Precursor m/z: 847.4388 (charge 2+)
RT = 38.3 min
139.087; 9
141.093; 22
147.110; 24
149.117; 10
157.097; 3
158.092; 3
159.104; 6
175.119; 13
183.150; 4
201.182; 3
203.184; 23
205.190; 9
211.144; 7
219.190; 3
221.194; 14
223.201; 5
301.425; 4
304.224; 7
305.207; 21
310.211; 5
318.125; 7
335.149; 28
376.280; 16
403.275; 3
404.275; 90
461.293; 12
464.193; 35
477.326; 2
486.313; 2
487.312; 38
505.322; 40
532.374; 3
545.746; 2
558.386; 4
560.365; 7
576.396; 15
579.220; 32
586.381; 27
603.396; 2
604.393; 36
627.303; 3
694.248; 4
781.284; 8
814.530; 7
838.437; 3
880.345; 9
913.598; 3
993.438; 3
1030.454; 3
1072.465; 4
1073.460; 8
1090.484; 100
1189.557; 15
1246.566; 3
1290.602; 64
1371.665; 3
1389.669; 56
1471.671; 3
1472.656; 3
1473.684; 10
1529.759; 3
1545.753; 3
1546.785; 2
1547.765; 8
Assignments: y1 +R at 175.119 | y2 +C[Carbamidomethyl] at 335.149 | y3 +E at 464.193 | y4 +D at 579.220 | y5 +D at 694.248 | y6 +S at 781.284 | y7 +V at 880.345 | y8 +I at 993.438 | y9 +P at 1090.484 | y9^2+ at 545.746 | y10 +V at 1189.557 | y11 +T at 1290.602 | b1 +[iTRAQ8plex]-V at 404.275 | b2 +T at 505.322 | b3 +V at 604.393 | b5 +PI at 814.530 | b6 +V at 913.598 | y1-NH3 at 158.092 | y2-NH3 at 318.125 | y9-H2O at 1072.465 | y9-NH3 at 1073.460 | b2-H2O at 487.312 | b3-H2O at 586.381 | a1 at 376.280 | a2 at 477.326 | a3 at 576.396 | p-H2O^2+ at 838.437 | int(PI-CO) at 183.150 | int(PI) at 211.144 | int(VPI) at 310.211 | int(PIVSDD) at 627.303
Match: [iTRAQ8plex]-VTVPIVSDDEC[Carbamidomethyl]R [secure, 99%]
Mass error: -1.7 ppm; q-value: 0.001; Neutral mass: 1692.863 Da

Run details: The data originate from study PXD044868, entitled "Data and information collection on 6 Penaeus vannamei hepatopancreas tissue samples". The specimen is from Penaeus vannamei. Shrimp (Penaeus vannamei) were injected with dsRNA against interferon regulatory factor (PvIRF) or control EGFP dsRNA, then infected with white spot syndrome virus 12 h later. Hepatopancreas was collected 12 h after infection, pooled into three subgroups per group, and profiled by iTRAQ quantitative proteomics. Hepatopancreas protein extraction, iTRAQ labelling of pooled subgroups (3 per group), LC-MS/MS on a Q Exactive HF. The enzyme used for digestion was trypsin. The instrument in this experiment was Q Exactive HF.